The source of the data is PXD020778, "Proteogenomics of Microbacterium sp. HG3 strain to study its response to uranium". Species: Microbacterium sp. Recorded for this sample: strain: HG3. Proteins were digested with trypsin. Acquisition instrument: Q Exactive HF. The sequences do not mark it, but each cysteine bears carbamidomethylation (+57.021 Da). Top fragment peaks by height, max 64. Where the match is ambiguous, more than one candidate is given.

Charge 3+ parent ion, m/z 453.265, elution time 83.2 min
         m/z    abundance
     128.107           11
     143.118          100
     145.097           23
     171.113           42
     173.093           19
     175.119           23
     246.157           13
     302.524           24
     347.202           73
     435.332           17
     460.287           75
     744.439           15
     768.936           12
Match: GLTAASLGNLLTAR
Estimated probability: 90%
PTMs: none | Chemical formula: C58H104N18O19 | Observed mass: 1356.773 Da
Labelled peaks: a2 (143.118), y4 (460.287), y3 (347.202), b2 (171.113), y1 (175.119), internal TA-CO (145.097), internal TA (173.093), y7 (744.439), y2 (246.157)